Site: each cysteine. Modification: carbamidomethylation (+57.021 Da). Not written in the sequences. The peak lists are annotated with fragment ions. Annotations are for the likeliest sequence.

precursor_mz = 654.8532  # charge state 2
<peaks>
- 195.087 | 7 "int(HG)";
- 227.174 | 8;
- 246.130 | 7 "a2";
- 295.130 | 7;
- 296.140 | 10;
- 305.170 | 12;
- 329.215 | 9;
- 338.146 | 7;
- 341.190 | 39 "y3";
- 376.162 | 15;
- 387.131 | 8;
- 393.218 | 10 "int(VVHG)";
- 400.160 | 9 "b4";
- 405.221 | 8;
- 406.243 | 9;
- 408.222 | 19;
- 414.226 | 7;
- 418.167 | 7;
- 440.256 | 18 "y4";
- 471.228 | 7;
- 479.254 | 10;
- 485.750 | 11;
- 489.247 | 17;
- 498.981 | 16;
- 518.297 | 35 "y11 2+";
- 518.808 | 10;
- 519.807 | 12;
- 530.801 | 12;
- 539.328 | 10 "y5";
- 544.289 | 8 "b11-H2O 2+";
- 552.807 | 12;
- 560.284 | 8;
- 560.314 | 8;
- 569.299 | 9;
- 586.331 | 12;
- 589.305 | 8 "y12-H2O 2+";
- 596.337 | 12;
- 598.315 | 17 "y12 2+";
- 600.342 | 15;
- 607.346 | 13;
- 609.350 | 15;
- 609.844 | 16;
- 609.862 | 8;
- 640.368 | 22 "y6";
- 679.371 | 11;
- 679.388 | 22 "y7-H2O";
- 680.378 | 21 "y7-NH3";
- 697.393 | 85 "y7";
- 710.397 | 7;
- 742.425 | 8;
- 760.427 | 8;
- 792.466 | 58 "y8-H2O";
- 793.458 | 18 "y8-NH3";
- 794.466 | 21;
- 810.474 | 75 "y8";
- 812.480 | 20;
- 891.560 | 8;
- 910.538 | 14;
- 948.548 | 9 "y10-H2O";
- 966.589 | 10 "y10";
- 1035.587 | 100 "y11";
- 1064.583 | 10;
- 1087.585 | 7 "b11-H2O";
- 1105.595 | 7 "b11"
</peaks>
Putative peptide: LCS(-h2o)GVLGTVVHGK
Confidence: 50%
Competing matches: none close
Observed mass: 1307.692 Da

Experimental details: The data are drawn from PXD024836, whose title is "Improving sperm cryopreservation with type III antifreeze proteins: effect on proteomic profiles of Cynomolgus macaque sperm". The protease used was trypsin. The instrument in this experiment was timsTOF Pro.